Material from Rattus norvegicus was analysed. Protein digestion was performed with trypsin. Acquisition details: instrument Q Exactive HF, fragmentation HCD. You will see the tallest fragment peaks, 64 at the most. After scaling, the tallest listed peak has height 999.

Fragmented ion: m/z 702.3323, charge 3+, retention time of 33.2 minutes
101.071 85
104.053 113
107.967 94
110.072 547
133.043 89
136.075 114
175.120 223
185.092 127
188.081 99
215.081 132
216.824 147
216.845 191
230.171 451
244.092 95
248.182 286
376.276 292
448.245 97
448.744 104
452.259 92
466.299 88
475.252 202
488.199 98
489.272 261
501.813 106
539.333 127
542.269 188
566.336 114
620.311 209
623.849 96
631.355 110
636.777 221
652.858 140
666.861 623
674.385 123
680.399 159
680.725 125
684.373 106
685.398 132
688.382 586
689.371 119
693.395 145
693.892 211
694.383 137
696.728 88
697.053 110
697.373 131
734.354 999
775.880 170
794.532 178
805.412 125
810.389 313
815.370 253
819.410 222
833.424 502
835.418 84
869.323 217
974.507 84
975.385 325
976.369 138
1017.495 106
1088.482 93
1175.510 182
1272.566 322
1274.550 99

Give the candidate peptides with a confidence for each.
(tmt)-C(cam)VMNVPSLC(cam)GTDHTER
Conf.: confident, 99%
Alternatives: none in contention

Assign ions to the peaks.
734.354	b4
110.072	H immonium
833.424	b5
230.171	cleaved tag
975.385	y8
1272.566	y11
489.272	b2
815.370	y7
175.120	y1
636.777	y11^2+
620.311	b3
542.269	y4
1175.510	y10
104.053	M immonium
1017.495	b7
488.199	y8^2+
1088.482	y9
133.043	C(cam) immonium

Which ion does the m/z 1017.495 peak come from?
m/z 1017.495: b7, the first 7 residues (CVMNVPS), charge 1+.

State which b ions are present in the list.
b2, b3, b4, b5 and b7.

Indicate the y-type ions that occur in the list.
y1, y4, y7, y8, y9, y10 and y11.

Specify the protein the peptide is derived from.
Protein kinase C beta type (Prkcb, P68403), residues 143 to 158; the same sequence is also encoded elsewhere (other genes: 1).